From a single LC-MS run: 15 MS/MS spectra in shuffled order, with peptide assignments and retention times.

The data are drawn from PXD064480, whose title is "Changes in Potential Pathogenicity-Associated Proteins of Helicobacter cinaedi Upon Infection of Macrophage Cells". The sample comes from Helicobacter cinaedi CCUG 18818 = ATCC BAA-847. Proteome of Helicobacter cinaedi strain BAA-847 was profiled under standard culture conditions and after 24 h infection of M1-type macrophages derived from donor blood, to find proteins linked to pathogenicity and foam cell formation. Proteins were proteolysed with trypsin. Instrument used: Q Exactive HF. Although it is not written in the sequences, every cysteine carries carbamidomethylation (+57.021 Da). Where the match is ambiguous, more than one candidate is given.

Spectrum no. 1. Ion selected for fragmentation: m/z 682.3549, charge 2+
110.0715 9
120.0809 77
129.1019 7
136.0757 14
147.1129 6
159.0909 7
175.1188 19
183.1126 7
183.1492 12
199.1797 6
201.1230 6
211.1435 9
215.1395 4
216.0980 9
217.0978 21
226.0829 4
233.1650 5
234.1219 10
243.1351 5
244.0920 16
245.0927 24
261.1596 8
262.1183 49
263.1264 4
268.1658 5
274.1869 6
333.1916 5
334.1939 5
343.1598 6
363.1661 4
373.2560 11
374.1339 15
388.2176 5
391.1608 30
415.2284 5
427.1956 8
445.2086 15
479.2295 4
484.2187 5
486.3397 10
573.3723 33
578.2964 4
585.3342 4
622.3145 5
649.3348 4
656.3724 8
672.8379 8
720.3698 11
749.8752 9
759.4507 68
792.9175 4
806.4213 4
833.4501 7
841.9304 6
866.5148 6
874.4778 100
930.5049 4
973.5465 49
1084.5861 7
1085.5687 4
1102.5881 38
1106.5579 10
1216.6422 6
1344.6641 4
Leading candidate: FNEVDWSIVVR
Estimated probability: 0.99
Other contenders: none in contention
Assigned peaks:
175.1188	y1 +R
274.1869	y2 +V
373.2560	y3 +V
486.3397	y4 +I
573.3723	y5 +S
759.4507	y6 +W
874.4778	y7 +D
973.5465	y8 +V
1102.5881	y9 +E
1216.6422	y10 +N
262.1183	b2 +FN
391.1608	b3 +E
1084.5861	y9-H2O
1085.5687	y9-NH3
245.0927	b2-NH3
374.1339	b3-NH3
234.1219	a2
363.1661	a3
183.1126	SI-H2O internal
201.1230	SI internal
216.0980	NE-CO internal
226.0829	NE-H2O internal
244.0920	NE internal
343.1598	NEV internal
120.0809	imm. F
159.0909	imm. W
Elution time: 111.7 minutes

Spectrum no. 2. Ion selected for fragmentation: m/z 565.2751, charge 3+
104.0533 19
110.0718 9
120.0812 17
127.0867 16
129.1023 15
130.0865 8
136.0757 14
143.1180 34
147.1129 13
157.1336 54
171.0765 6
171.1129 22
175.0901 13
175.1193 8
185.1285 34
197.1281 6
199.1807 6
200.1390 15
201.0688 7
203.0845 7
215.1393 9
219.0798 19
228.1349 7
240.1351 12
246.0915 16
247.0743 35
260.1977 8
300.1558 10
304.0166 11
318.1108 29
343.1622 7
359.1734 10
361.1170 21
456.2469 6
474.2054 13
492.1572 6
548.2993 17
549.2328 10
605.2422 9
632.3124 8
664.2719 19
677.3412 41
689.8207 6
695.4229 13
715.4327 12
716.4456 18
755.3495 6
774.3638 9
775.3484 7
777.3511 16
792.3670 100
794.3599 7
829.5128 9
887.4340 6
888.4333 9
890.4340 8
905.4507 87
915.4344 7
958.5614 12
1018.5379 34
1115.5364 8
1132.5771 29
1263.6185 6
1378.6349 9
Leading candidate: IAMDMNLIDENMRK
Estimated probability: 0.99
Other contenders: none in contention
Assigned peaks:
147.1129	y1 +K
548.2993	y4 +NMR
677.3412	y5 +E
792.3670	y6 +D
905.4507	y7 +I
1018.5379	y8 +L
1132.5771	y9 +N
1263.6185	y10 +M
632.3124	y10^2
1378.6349	y11 +D
689.8207	y11^2
755.3495	y12^2 +M
185.1285	b2 +IA
129.1023	y1-H2O
130.0865	y1-NH3
887.4340	y7-H2O
157.1336	a2
175.0901	AM-CO internal
200.1390	NL-CO internal
203.0845	AM internal
219.0798	MD-CO internal
228.1349	NL internal
246.0915	MN internal
247.0743	MD internal
318.1108	AMD internal
359.1734	MNL internal
361.1170	DMN internal
456.2469	NLID internal
474.2054	DMNL internal
492.1572	MDMN internal
104.0533	imm. M
Elution time: 90.9 minutes

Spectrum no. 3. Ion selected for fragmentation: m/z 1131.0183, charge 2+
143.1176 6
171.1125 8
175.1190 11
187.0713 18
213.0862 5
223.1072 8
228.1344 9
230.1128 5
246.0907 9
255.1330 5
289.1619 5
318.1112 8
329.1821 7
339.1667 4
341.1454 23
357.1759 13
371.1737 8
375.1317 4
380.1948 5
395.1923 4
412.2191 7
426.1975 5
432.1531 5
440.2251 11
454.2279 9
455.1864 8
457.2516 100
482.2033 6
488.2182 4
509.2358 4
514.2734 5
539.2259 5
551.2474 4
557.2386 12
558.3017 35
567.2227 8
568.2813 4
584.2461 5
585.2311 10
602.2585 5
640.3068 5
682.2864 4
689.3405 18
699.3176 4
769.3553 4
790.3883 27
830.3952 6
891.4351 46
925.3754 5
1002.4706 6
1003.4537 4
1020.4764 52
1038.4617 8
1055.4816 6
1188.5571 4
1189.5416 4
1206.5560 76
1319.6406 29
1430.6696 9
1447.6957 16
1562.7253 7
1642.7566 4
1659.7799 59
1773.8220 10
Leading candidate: GLGEMNPDQLWETTMTPANR
Estimated probability: 0.99
Other contenders: none in contention
Assigned peaks:
175.1190	y1 +R
289.1619	y2 +N
457.2516	y4 +PA
558.3017	y5 +T
689.3405	y6 +M
790.3883	y7 +T
891.4351	y8 +T
1020.4764	y9 +E
1206.5560	y10 +W
1319.6406	y11 +L
1447.6957	y12 +Q
1562.7253	y13 +D
1659.7799	y14 +P
830.3952	y14^2
1773.8220	y15 +N
171.1125	b2 +GL
228.1344	b3 +G
357.1759	b4 +E
488.2182	b5 +M
602.2585	b6 +N
699.3176	b7 +P
1055.4816	b10 +DQL
440.2251	y4-NH3
1002.4706	y9-H2O
1003.4537	y9-NH3
1188.5571	y10-H2O
1430.6696	y12-NH3
1642.7566	y14-NH3
339.1667	b4-H2O
584.2461	b6-H2O
585.2311	b6-NH3
682.2864	b7-NH3
925.3754	b9-NH3
1038.4617	b10-NH3
143.1176	a2
329.1821	a4
187.0713	GE internal
213.0862	PD internal
246.0907	MN internal
318.1112	GEM internal
341.1454	PDQ internal
375.1317	EMN internal
432.1531	GEMN internal
454.2279	PDQL internal
455.1864	NPDQ internal
640.3068	PDQLW internal
769.3553	PDQLWE internal
Elution time: 114.9 minutes

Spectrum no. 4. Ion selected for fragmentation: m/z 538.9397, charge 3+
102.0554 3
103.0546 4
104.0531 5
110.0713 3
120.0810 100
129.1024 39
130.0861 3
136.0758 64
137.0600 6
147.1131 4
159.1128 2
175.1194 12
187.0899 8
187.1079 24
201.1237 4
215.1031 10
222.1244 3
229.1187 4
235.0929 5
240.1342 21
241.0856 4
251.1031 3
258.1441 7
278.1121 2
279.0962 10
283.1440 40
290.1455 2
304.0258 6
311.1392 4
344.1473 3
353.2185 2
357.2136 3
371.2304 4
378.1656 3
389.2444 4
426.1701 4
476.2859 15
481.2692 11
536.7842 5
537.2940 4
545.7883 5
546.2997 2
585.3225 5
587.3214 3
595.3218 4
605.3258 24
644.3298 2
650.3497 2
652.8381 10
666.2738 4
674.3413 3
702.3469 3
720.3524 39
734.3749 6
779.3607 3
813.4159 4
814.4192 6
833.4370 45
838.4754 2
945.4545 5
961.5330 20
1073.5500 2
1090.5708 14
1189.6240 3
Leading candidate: FYDVEKLDESTLR
Estimated probability: 0.99
Other contenders: none in contention
Assigned peaks:
175.1194	y1 +R
389.2444	y3 +TL
476.2859	y4 +S
605.3258	y5 +E
720.3524	y6 +D
833.4370	y7 +L
961.5330	y8 +K
481.2692	y8^2
1090.5708	y9 +E
545.7883	y9^2
1189.6240	y10 +V
595.3218	y10^2
652.8381	y11^2 +D
734.3749	y12^2 +Y
311.1392	b2 +FY
426.1701	b3 +D
587.3214	y5-H2O
702.3469	y6-H2O
1073.5500	y9-NH3
536.7842	y9-H2O^2
644.3298	y11-NH3^2
283.1440	a2
187.1079	DV-CO internal
201.1237	VE-CO internal
215.1031	DV internal
229.1187	VE internal
240.1342	EK-H2O internal
251.1031	YD-CO internal
258.1441	EK internal
279.0962	YD internal
344.1473	DVE internal
353.2185	EKL-H2O internal
357.2136	VEK internal
371.2304	EKL internal
378.1656	YDV internal
102.0554	imm. E
120.0810	imm. F
136.0758	imm. Y
Elution time: 83.2 minutes

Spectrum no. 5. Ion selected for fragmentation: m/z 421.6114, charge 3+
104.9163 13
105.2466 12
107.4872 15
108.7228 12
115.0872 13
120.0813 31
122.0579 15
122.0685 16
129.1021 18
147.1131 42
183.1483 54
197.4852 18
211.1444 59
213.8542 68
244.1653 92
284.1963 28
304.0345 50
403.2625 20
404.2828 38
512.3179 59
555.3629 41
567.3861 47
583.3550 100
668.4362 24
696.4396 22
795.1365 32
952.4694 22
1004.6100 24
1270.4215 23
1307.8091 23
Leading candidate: RLIEALPLIPK
Estimated probability: 0.99
Other contenders: none in contention
Assigned peaks:
147.1131	y1 +K
244.1653	y2 +P
567.3861	y5 +PLI
284.1963	y5^2
512.3179	b4
583.3550	b5 +A
696.4396	b6 +L
129.1021	y1-H2O
555.3629	a5
Elution time: 96.3 minutes

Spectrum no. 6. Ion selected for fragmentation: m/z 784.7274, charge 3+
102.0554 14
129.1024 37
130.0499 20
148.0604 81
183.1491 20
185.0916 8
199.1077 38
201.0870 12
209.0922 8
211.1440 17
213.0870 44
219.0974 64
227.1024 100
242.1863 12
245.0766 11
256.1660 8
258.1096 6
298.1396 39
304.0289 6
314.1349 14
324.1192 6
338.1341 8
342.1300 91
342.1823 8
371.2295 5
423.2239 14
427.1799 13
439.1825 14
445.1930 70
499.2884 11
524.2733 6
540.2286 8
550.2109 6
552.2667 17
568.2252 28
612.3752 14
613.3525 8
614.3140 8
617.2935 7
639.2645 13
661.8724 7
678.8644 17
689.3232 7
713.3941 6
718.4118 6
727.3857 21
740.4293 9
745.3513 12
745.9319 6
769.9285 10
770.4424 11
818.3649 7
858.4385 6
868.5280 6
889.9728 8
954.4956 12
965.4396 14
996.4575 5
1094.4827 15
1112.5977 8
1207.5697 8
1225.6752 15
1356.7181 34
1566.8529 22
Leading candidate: IKEQIGAKDEIMPLPDEPEAE
Estimated probability: 0.99
Other contenders: none in contention
Assigned peaks:
148.0604	y1 +E
219.0974	y2 +A
445.1930	y4 +PE
996.4575	y9
242.1863	b2 +IK
371.2295	b3 +E
499.2884	b4 +Q
612.3752	b5 +I
740.4293	b7 +GA
868.5280	b8 +K
1112.5977	b10 +DE
1225.6752	b11 +I
1356.7181	b12 +M
678.8644	b12^2
727.3857	b13^2 +P
1566.8529	b14 +L
889.9728	b16^2 +PD
954.4956	b17^2 +E
130.0499	y1-H2O
201.0870	y2-H2O
427.1799	y4-H2O
298.1396	PEA internal
324.1192	PDE-H2O internal
342.1300	PDE internal
342.1823	IMP internal
423.2239	PLPD internal
439.1825	PDEP internal
552.2667	PLPDE internal
568.2252	PDEPE internal
639.2645	PDEPEA internal
102.0554	imm. E
Elution time: 88.1 minutes

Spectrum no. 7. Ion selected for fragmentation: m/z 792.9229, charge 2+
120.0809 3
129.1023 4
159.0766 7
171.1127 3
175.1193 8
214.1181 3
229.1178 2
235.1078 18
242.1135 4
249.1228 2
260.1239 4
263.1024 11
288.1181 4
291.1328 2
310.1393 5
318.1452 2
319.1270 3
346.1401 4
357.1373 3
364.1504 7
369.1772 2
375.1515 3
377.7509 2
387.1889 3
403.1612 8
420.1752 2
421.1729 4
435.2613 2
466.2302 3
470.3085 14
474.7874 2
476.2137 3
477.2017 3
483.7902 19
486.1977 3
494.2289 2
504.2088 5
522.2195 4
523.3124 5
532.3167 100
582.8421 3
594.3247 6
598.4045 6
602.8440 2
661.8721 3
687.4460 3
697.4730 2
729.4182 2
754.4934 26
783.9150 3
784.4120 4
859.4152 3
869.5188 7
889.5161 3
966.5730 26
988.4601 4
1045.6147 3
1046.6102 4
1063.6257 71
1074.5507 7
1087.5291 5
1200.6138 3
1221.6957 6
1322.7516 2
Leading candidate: DFTGTPPDGVKPVVR
Estimated probability: 0.99
Other contenders: none in contention
Assigned peaks:
175.1193	y1 +R
470.3085	y4 +PVV
598.4045	y5 +K
697.4730	y6 +V
754.4934	y7 +G
377.7509	y7^2
869.5188	y8 +D
435.2613	y8^2
966.5730	y9 +P
483.7902	y9^2
1063.6257	y10 +P
532.3167	y10^2
582.8421	y11^2 +T
1221.6957	y12 +G
1322.7516	y13 +T
661.8721	y13^2
263.1024	b2 +DF
364.1504	b3 +T
421.1729	b4 +G
522.2195	b5 +T
474.7874	y9-H2O^2
1045.6147	y10-H2O
523.3124	y10-H2O^2
602.8440	y12-NH3^2
346.1401	b3-H2O
403.1612	b4-H2O
504.2088	b5-H2O
235.1078	a2
783.9150	parent-H2O^2
784.4120	parent-NH3^2
159.0766	TG internal
242.1135	TGT-H2O internal
249.1228	FT internal
260.1239	TGT internal
310.1393	PPD internal
369.1772	PDGV internal
466.2302	PPDGV internal
594.3247	PPDGVK internal
120.0809	imm. F
Elution time: 65.9 minutes

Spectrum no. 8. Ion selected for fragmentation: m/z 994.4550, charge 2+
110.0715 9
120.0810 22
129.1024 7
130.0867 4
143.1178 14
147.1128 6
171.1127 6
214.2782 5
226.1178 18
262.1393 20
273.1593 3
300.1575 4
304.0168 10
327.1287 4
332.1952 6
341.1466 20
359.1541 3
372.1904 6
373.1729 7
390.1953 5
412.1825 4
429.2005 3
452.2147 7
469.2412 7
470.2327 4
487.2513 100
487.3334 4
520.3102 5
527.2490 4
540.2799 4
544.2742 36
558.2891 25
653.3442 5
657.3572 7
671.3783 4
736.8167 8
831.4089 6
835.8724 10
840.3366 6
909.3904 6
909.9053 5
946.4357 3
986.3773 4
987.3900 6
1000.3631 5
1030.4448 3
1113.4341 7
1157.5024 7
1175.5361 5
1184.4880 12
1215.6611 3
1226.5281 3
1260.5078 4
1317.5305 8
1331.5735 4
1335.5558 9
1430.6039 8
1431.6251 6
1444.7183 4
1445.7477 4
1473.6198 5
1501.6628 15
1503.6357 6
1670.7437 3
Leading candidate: GIFPTHCTQDCIAPQDK
Estimated probability: 0.99
Other contenders: none in contention
Assigned peaks:
147.1128	y1 +K
262.1393	y2 +D
390.1953	y3 +Q
487.2513	y4 +P
558.2891	y5 +A
671.3783	y6 +I
831.4089	y7 +C
946.4357	y8 +D
1175.5361	y10 +TQ
1335.5558	y11 +C
736.8167	y12^2 +H
1670.7437	y14 +PT
835.8724	y14^2
909.3904	y15^2 +F
171.1127	b2 +GI
653.3442	b6
1157.5024	b10
1317.5305	b11 +C
1430.6039	b12 +I
1501.6628	b13 +A
129.1024	y1-H2O
130.0867	y1-NH3
372.1904	y3-H2O
373.1729	y3-NH3
469.2412	y4-H2O
470.2327	y4-NH3
540.2799	y5-H2O
143.1178	a2
226.1178	PQ internal
341.1466	PQD internal
412.1825	APQD internal
110.0715	imm. H
120.0810	imm. F
Elution time: 64.7 minutes

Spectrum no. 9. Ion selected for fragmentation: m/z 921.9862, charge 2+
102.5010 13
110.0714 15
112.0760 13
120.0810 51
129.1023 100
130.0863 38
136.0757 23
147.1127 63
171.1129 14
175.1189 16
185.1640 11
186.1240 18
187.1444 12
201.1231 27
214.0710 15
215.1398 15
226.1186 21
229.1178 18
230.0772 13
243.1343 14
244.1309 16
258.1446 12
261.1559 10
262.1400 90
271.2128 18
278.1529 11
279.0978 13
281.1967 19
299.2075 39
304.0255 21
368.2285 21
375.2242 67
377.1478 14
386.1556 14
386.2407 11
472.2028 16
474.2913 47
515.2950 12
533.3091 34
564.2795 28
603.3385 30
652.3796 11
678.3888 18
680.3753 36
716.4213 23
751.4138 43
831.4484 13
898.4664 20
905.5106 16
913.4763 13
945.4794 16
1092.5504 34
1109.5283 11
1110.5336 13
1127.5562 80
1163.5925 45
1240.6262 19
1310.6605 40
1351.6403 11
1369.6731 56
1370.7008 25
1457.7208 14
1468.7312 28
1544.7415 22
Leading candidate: KGISFFAFNDIEVLDK
Estimated probability: 0.99
Other contenders: none in contention
Assigned peaks:
147.1127	y1 +K
262.1400	y2 +D
375.2242	y3 +L
474.2913	y4 +V
603.3385	y5 +E
716.4213	y6 +I
831.4484	y7 +D
945.4794	y8 +N
1092.5504	y9 +F
1163.5925	y10 +A
1310.6605	y11 +F
1457.7208	y12 +F
1544.7415	y13 +S
186.1240	b2 +KG
299.2075	b3 +I
386.2407	b4 +S
533.3091	b5 +F
680.3753	b6 +F
751.4138	b7 +A
898.4664	b8 +F
1127.5562	b10 +ND
564.2795	b10^2
1240.6262	b11 +I
1369.6731	b12 +E
1468.7312	b13 +V
129.1023	y1-H2O
130.0863	y1-NH3
244.1309	y2-H2O
281.1967	b3-H2O
368.2285	b4-H2O
515.2950	b5-H2O
1109.5283	b10-H2O
1110.5336	b10-NH3
271.2128	a3
652.3796	a6
913.4763	parent-NH3^2
171.1129	GI internal
201.1231	IS internal
215.1398	IE-CO internal
229.1178	DI internal
230.0772	ND internal
243.1343	IE internal
258.1446	GIS internal
377.1478	FND internal
472.2028	NDIE internal
120.0810	imm. F
Elution time: 116.2 minutes

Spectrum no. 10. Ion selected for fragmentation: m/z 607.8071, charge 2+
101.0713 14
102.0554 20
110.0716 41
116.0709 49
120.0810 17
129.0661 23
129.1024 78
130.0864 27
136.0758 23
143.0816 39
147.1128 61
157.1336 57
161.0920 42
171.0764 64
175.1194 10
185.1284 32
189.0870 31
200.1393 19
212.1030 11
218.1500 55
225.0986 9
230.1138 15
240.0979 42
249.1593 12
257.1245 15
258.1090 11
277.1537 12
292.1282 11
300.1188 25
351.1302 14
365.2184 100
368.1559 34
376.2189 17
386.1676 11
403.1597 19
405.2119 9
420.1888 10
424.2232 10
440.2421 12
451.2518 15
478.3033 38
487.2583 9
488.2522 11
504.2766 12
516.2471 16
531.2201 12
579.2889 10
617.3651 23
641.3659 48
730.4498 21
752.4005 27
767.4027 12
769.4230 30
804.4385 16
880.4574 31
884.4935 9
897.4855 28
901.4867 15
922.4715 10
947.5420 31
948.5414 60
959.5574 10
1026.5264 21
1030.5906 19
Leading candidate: STEQQYIFAK
Estimated probability: 0.99
Other contenders: none in contention
Assigned peaks:
147.1128	y1 +K
218.1500	y2 +A
365.2184	y3 +F
478.3033	y4 +I
641.3659	y5 +Y
769.4230	y6 +Q
897.4855	y7 +Q
1026.5264	y8 +E
189.0870	b2 +ST
129.1024	y1-H2O
130.0864	y1-NH3
200.1393	y2-H2O
752.4005	y6-NH3
880.4574	y7-NH3
171.0764	b2-H2O
300.1188	b3-H2O
161.0920	a2
230.1138	EQ-CO internal
240.0979	EQ-H2O internal
249.1593	YI-CO internal
257.1245	QQ internal
258.1090	EQ internal
277.1537	YI internal
292.1282	QY internal
368.1559	EQQ-H2O internal
386.1676	EQQ internal
405.2119	QYI internal
420.1888	QQY internal
424.2232	YIF internal
101.0713	imm. Q
102.0554	imm. E
120.0810	imm. F
136.0758	imm. Y
Elution time: 59.8 minutes

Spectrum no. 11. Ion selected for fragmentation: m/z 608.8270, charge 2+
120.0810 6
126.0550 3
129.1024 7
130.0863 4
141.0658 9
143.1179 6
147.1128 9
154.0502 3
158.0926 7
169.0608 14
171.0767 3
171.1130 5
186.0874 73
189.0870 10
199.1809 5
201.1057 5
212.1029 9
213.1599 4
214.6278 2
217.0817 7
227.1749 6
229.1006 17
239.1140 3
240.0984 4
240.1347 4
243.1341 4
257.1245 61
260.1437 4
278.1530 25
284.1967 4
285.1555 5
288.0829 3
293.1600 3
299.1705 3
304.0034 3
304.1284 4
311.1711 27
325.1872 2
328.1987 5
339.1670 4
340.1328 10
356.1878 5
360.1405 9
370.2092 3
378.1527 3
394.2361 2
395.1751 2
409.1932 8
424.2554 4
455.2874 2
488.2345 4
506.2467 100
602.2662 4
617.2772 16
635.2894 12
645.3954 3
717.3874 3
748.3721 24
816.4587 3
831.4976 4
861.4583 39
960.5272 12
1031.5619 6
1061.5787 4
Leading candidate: ANAVLLEPMMK
Estimated probability: 0.99
Other contenders: none in contention
Assigned peaks:
147.1128	y1 +K
278.1530	y2 +M
409.1932	y3 +M
506.2467	y4 +P
635.2894	y5 +E
748.3721	y6 +L
861.4583	y7 +L
960.5272	y8 +V
1031.5619	y9 +A
186.0874	b2 +AN
257.1245	b3 +A
129.1024	y1-H2O
130.0863	y1-NH3
260.1437	y2-H2O
488.2345	y4-H2O
617.2772	y5-H2O
169.0608	b2-NH3
239.1140	b3-H2O
240.0984	b3-NH3
339.1670	b4-NH3
158.0926	a2
143.1179	AV-CO internal
171.1130	AV internal
199.1809	LL-CO internal
201.1057	PM-CO internal
213.1599	VL internal
227.1749	LL internal
229.1006	PM internal
243.1341	LE internal
284.1967	AVL internal
285.1555	NAV internal
360.1405	PMM internal
455.2874	VLLE internal
Elution time: 88.7 minutes

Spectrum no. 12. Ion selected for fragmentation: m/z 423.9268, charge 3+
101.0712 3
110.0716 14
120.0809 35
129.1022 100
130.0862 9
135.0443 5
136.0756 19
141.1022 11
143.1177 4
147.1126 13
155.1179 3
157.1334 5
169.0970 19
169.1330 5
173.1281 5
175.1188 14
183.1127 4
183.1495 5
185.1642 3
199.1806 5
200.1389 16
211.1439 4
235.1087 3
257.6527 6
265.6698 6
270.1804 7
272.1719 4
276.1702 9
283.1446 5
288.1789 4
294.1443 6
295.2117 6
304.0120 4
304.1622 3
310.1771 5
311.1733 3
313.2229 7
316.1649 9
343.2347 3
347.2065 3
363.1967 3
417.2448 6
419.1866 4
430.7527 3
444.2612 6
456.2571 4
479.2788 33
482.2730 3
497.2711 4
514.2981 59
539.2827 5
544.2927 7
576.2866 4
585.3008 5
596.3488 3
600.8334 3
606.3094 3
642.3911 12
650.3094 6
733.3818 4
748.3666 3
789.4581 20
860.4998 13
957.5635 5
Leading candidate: AKIPAFKPIER
Estimated probability: 0.99
Other contenders: none in contention
Assigned peaks:
175.1188	y1 +R
304.1622	y2 +E
417.2448	y3 +I
514.2981	y4 +P
257.6527	y4^2
642.3911	y5 +K
789.4581	y6 +F
860.4998	y7 +A
430.7527	y7^2
479.2788	y8^2 +P
200.1389	b2 +AK
313.2229	b3 +I
497.2711	y4-NH3
183.1127	b2-NH3
295.2117	b3-H2O
316.1649	PAF internal
347.2065	AFK internal
444.2612	PAFK internal
120.0809	imm. F
Elution time: 51.5 minutes

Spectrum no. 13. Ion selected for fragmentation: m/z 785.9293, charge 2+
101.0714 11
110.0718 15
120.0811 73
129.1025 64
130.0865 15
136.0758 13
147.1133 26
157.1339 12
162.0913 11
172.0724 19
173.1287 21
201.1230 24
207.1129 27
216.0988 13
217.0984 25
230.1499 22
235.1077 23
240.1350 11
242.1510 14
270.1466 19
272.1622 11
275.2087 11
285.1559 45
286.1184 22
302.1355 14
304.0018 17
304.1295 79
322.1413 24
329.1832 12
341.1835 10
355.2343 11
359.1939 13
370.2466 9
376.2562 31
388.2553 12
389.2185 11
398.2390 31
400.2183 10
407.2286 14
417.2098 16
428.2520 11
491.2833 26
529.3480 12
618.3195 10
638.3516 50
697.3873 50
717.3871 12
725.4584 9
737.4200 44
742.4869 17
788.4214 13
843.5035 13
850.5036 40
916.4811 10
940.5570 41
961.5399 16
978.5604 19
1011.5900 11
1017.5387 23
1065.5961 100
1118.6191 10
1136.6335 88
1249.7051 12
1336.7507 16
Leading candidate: FSSLASQIVFDTKK
Estimated probability: 0.99
Other contenders: none in contention
Assigned peaks:
147.1133	y1 +K
275.2087	y2 +K
376.2562	y3 +T
491.2833	y4 +D
638.3516	y5 +F
737.4200	y6 +V
850.5036	y7 +I
978.5604	y8 +Q
1065.5961	y9 +S
1136.6335	y10 +A
1336.7507	y12 +SL
235.1077	b2 +FS
322.1413	b3 +S
129.1025	y1-H2O
130.0865	y1-NH3
961.5399	y8-NH3
1118.6191	y10-H2O
217.0984	b2-H2O
304.1295	b3-H2O
417.2098	b4-H2O
916.4811	b9-NH3
207.1129	a2
173.1287	SL-CO internal
201.1230	SL internal
216.0988	SQ internal
230.1499	TK internal
242.1510	QI internal
272.1622	SLA internal
329.1832	SQI internal
359.1939	SSLA internal
400.2183	LASQ internal
428.2520	SQIV internal
101.0714	imm. Q
120.0811	imm. F
Elution time: 87.0 minutes

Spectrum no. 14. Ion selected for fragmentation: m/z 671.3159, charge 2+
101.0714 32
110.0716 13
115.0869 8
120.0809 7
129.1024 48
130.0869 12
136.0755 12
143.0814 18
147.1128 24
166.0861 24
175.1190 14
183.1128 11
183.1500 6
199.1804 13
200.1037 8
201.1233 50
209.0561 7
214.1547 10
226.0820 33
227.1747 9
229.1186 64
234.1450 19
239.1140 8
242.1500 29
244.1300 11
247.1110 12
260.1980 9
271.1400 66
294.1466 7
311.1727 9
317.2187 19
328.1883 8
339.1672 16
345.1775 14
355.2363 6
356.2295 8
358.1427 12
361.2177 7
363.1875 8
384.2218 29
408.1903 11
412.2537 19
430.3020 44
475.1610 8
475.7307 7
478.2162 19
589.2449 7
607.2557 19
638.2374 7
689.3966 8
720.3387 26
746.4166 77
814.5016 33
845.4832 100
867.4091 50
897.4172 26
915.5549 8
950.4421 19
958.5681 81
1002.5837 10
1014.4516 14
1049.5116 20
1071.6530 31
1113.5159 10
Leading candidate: VEVM(ox)FLEDESK
Estimated probability: 0.99
Other contenders: none in contention
Assigned peaks:
147.1128	y1 +K
234.1450	y2 +S
363.1875	y3 +E
478.2162	y4 +D
607.2557	y5 +E
720.3387	y6 +L
867.4091	y7 +F
1014.4516	y8 +M(ox)
1113.5159	y9 +V
229.1186	b2 +VE
328.1883	b3 +V
129.1024	y1-H2O
130.0869	y1-NH3
345.1775	y3-H2O
589.2449	y5-H2O
950.4421	y8-CH4SO
1049.5116	y9-CH4SO
201.1233	a2
120.0809	imm. F
Likely co-fragmented peptide: AAQIIVGNTISVR (2+, m/z 671.40): b2 143.0814, y1 175.1190, b3 271.1400, y3 361.2177, b4 384.2218, y6 689.3966, y7 746.4166, y8 845.4832, y9 958.5681, y10 1071.6530
Elution time: 79.7 minutes

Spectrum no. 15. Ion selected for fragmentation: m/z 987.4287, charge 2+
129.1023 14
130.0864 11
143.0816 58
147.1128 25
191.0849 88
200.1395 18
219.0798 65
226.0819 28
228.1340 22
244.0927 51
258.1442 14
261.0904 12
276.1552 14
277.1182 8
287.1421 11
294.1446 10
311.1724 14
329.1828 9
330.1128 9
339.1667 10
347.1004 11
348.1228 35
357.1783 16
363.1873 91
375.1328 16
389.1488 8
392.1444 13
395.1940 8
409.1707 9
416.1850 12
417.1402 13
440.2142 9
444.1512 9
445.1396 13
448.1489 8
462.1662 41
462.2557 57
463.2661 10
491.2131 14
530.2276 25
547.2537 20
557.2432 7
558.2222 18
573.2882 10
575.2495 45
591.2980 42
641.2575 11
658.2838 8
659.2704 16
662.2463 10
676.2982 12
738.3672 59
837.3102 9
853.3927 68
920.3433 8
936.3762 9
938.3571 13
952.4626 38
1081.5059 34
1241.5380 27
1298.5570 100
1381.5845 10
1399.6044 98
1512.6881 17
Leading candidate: SMENLTGCEVDFEVSEK
Estimated probability: 0.99
Other contenders: none in contention
Assigned peaks:
147.1128	y1 +K
276.1552	y2 +E
363.1873	y3 +S
462.2557	y4 +V
591.2980	y5 +E
738.3672	y6 +F
853.3927	y7 +D
952.4626	y8 +V
1081.5059	y9 +E
1241.5380	y10 +C
1298.5570	y11 +G
1399.6044	y12 +T
1512.6881	y13 +L
219.0798	b2 +SM
348.1228	b3 +E
462.1662	b4 +N
575.2495	b5 +L
676.2982	b6 +T
129.1023	y1-H2O
130.0864	y1-NH3
258.1442	y2-H2O
573.2882	y5-H2O
1381.5845	y12-H2O
330.1128	b3-H2O
444.1512	b4-H2O
445.1396	b4-NH3
557.2432	b5-H2O
558.2222	b5-NH3
658.2838	b6-H2O
659.2704	b6-NH3
191.0849	a2
547.2537	a5
200.1395	NL-CO internal
226.0819	EN-H2O internal
228.1340	NL internal
244.0927	EN internal
261.0904	ME internal
277.1182	FE internal
311.1724	NLT-H2O internal
329.1828	NLT internal
339.1667	ENL-H2O internal
347.1004	GCE internal
357.1783	ENL internal
375.1328	MEN internal
389.1488	CEV internal
392.1444	DFE internal
448.1489	TGCE internal
491.2131	EVDF internal
Elution time: 94.1 minutes